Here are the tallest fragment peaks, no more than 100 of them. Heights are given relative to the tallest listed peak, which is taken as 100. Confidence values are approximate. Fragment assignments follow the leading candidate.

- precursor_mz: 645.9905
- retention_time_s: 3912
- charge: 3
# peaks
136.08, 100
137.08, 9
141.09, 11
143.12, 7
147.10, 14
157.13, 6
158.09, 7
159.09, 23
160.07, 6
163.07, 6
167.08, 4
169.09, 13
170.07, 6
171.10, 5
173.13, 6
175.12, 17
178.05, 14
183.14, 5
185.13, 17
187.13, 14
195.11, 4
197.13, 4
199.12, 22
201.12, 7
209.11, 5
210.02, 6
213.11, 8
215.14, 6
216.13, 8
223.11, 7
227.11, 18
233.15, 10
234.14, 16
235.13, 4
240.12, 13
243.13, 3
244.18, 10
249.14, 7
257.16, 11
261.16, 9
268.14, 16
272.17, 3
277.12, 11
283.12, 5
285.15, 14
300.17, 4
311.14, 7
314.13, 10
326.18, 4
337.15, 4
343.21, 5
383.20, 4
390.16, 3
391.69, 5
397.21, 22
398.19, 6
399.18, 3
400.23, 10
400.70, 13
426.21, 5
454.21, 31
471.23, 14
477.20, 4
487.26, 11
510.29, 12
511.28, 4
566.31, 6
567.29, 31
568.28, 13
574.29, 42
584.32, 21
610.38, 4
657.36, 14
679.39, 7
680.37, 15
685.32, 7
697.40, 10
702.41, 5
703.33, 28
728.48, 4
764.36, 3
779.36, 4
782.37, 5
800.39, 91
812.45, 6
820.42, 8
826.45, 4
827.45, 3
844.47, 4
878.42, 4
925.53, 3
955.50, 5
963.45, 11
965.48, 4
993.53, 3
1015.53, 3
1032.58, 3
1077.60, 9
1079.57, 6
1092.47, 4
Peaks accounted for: [(175.12, "y1"), (343.21, "y3"), (400.23, "y4"), (487.26, "y5"), (574.29, "y6"), (703.33, "y7"), (800.39, "y8"), (400.70, "y8^2+"), (963.45, "y9"), (285.15, "b2"), (471.23, "b3"), (584.32, "b4"), (697.40, "b5"), (844.47, "b6"), (326.18, "y3-NH3"), (383.20, "y4-NH3"), (235.13, "y5-H2O^2+"), (685.32, "y7-H2O"), (782.37, "y8-H2O"), (391.69, "y8-H2O^2+"), (454.21, "b3-NH3"), (566.31, "b4-H2O"), (567.29, "b4-NH3"), (679.39, "b5-H2O"), (680.37, "b5-NH3"), (826.45, "b6-H2O"), (827.45, "b6-NH3"), (955.50, "b7-H2O"), (158.09, "a1"), (257.16, "a2"), (261.16, "internal LF"), (272.17, "internal WL-CO"), (277.12, "internal FE"), (300.17, "internal WL"), (314.13, "internal PES"), (390.16, "internal EYP"), (477.20, "internal YPES"), (136.08, "Y immonium"), (159.09, "W immonium")]
Top hit: (cam)-QVWLLFEYPESSGPAR
Match probability: 0.70

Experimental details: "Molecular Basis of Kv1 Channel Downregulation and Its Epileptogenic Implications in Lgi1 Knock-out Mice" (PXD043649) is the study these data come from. The material is from Mus musculus. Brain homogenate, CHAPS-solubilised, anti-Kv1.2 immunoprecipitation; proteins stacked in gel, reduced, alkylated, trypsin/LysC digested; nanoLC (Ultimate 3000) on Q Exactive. The sample: extract: anti-Kv1.2 immunoprecipitate (CHAPS-solubilised). Enzyme used for proteolysis: trypsin. Recorded on Q Exactive.